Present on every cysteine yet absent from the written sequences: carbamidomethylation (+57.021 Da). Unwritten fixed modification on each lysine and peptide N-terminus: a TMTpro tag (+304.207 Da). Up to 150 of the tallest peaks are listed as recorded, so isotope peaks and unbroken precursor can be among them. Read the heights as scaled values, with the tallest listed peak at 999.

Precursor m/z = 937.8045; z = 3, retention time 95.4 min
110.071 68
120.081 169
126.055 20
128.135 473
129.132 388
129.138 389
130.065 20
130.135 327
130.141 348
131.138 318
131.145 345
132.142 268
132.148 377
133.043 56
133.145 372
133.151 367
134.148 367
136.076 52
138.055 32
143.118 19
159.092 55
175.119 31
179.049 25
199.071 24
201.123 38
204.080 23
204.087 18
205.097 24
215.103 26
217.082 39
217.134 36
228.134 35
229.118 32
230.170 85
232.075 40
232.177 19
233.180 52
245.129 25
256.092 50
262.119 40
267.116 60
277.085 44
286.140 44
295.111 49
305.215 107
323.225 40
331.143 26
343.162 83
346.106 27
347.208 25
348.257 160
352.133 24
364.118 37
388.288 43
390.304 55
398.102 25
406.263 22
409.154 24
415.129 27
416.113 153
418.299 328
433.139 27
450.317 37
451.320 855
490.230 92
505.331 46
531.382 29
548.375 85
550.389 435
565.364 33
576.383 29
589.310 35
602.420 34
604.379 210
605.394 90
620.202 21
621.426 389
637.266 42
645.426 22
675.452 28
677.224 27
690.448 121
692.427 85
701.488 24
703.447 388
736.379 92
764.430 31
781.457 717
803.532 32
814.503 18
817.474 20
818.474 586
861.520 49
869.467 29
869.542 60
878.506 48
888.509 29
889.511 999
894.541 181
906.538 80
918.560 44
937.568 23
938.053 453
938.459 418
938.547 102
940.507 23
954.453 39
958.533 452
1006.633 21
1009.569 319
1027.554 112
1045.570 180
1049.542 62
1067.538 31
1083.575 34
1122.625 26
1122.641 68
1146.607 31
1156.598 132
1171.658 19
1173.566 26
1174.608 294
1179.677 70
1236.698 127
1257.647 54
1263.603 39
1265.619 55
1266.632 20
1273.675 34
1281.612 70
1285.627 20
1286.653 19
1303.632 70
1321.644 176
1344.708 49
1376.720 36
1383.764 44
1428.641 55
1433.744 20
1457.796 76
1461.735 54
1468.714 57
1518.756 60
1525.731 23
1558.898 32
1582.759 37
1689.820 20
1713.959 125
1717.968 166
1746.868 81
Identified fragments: y1 +K at 451.320; y2 +V at 550.389; y3 +A at 621.426; y4 +C at 781.457; y5 +I at 894.541; y6 +D at 1009.569; y8 +GL at 1179.677; y9 +G at 1236.698; y10 +F at 1383.764; y13 +SEM[Oxidation] at 1746.868; b1 +L at 418.299; b2 +W at 604.379; b3 +V at 703.447; b4 +D at 818.474; b8 at 1281.612; b9 +M[Oxidation] at 1428.641; y4-NH3 at 764.430; b8-H2O at 1263.603; a1 at 390.304; a2 at 576.383; a3 at 675.452; int. SE-H2O at 199.071; int. LD-CO at 201.123; int. CA-CO at 204.080; int. FG at 205.097; int. VD at 215.103; int. SE at 217.082; int. GGL at 228.134; int. LD at 229.118; int. CA at 232.075; int. FGG at 262.119; int. M[Oxidation]F-CO at 267.116; int. EM[Oxidation] at 277.085; int. GLD at 286.140; int. M[Oxidation]F at 295.111; int. CAV at 331.143; int. GGLD at 343.162; int. SEM[Oxidation]-H2O at 346.106; int. M[Oxidation]FG at 352.133; int. SEM[Oxidation] at 364.118; int. M[Oxidation]FGG at 409.154; F immonium at 120.081; C(cam) immonium at 133.043; W immonium at 159.092; intact tag at 305.215; reporter ion at 128.135; reporter ion at 129.132; reporter ion at 129.138; reporter ion at 130.135; reporter ion at 130.141; reporter ion at 131.138; reporter ion at 131.145; reporter ion at 132.142; reporter ion at 132.148; reporter ion at 133.145; reporter ion at 133.151; reporter ion at 134.148
Plausible peptides:
1) LWVDSCSEM[Oxidation]FGGLDICAVK | high, 99%
Molecular formula: C111[13C]14H197N25[15N]4O37S3; Matched intensity: 60%; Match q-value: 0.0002; Protein: Synapsin-3 (Syn3, O70441); Location: 333-351; Protein's organism: Rattus norvegicus; Measured neutral mass: 2810.392 Da; Residues whose order the peaks leave open: S5-C6, S7-E8, G12-L13

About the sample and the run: The sample material stems from Rattus norvegicus. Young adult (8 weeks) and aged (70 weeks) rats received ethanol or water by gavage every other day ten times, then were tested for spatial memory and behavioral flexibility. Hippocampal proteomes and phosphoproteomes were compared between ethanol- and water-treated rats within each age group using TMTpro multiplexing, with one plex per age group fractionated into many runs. Recorded for this sample: material: hippocampus; time: aged (70 weeks old at start); tmt mix: ethanol gavage and water gavage rats; fraction: 7. Enzymatic digestion was performed using trypsin. Instrument: Q Exactive HF.